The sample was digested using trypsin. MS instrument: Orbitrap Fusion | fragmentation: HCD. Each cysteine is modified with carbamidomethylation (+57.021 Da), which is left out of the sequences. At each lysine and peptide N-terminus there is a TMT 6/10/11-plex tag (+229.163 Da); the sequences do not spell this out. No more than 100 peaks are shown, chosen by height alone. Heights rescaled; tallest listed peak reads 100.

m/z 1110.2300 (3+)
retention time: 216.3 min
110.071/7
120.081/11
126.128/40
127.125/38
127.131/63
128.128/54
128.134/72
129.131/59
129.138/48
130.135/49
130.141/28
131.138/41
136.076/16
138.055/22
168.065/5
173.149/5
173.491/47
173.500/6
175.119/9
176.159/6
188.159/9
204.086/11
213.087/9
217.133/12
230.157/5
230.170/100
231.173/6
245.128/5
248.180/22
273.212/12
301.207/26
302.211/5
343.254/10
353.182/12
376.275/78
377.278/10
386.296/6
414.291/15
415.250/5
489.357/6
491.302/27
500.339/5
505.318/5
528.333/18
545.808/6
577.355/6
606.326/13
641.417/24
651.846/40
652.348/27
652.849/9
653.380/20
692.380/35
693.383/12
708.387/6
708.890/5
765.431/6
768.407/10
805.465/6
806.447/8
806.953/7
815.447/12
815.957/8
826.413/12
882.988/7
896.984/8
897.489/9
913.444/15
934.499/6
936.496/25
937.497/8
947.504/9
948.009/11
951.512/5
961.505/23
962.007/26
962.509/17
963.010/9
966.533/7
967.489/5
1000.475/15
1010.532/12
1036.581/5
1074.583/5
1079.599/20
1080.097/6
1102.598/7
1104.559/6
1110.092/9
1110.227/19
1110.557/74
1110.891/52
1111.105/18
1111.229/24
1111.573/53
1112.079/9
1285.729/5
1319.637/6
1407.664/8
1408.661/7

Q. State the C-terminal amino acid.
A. Lysine, i.e. K.

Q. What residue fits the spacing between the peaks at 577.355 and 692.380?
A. Observed difference: 115.025. Matching residue: aspartate (D). Residue mass: 115.027.

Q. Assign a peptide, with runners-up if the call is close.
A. AIYDIERPDLITYEPFYSSGYDDK, 0.99

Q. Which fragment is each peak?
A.
ion	m/z
y1	376.28
y2	491.30
y3	606.33
y5	826.41
y6	913.44
y7	1000.48
y10	1407.66
b1	301.21
b2	414.29
b3	577.36
b4	692.38
b5	805.47
b6	934.50
b7(2+)	545.81
b9(2+)	651.85
b10(2+)	708.39
b12(2+)	815.45
b13(2+)	896.98
b14(2+)	961.51
b12-H2O(2+)	806.45
a1	273.21
a2	386.30
prec-NH3(3+)	1104.56
prec(3+)	1110.23
internal-PD	213.09
internal-PF-CO	217.13
internal-PF	245.13
imm. F	120.08
imm. Y	136.08
tag ion	230.17
tag reporter	126.13
tag reporter	127.13
tag reporter	127.13
tag reporter	128.13
tag reporter	128.13
tag reporter	129.13
tag reporter	129.14
tag reporter	130.14
tag reporter	130.14
tag reporter	131.14
tag ion 13C	231.17
b1 13C	302.21
y1 13C	377.28
b9(2+) 13C	652.35
b9(2+) 13C2	652.85
b4 13C	693.38
b10(2+) 13C	708.89
b12-H2O(2+) 13C	806.95
b13(2+) 13C	897.49
b14(2+) 13C	962.01
b14(2+) 13C2	962.51
b14(2+) 13C3	963.01
y10 13C	1408.66

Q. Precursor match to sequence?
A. Error in ppm: +2.7 (calculated m/z 1110.2270).

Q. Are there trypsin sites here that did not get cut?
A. None present.

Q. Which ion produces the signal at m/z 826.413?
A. Peak at m/z 826.413, assigned y5: the last 5 residues (GYDDK), charge 1+.